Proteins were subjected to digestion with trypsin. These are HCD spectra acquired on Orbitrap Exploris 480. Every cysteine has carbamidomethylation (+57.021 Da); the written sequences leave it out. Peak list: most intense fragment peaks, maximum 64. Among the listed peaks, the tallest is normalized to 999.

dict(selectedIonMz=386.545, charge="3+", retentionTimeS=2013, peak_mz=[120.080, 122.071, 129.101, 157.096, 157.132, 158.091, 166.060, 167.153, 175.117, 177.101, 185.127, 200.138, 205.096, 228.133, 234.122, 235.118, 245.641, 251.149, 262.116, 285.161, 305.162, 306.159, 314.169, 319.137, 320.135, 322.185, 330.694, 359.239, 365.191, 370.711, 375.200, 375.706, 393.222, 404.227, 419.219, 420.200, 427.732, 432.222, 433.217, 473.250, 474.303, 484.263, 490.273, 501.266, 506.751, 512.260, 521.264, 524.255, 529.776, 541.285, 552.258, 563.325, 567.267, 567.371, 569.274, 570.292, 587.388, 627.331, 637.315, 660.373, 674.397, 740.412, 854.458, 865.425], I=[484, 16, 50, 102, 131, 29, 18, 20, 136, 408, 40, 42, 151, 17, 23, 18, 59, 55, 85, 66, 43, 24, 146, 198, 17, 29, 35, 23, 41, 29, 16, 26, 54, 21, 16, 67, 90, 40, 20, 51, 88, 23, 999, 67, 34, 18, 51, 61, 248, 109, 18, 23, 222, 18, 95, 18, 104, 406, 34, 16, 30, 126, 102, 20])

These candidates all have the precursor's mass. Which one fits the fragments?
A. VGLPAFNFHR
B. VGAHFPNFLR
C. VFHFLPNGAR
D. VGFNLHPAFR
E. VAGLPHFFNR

Answer: D
Count the b and y ions that match: 4 for A, 8 for B, 2 for C, 14 for D and 3 for E.

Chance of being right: 0.99
Interpreted peaks: 175.117 (y1) | 322.185 (y2) | 393.222 (y3) | 490.273 (y4) | 245.641 (y4²⁺) | 627.331 (y5) | 314.169 (y5²⁺) | 740.412 (y6) | 370.711 (y6²⁺) | 854.458 (y7) | 427.732 (y7²⁺) | 501.266 (y8²⁺) | 529.776 (y9²⁺) | 157.096 (b2) | 158.091 (y1-NH3) | 473.250 (y4-NH3) | 419.219 (y7-NH3²⁺) | 521.264 (y9-NH3²⁺) | 129.101 (a2) | 177.101 (GF-CO internal) | 200.138 (NL-CO internal) | 205.096 (GF internal) | 228.133 (NL internal) | 234.122 (FN-CO internal) | 235.118 (HP internal) | 251.149 (LH internal) | 262.116 (FN internal) | 319.137 (GFN internal) | 365.191 (NLH internal) | 375.200 (FNL internal) | 432.222 (GFNL internal) | 512.260 (FNLH internal) | 120.080 (immonium F)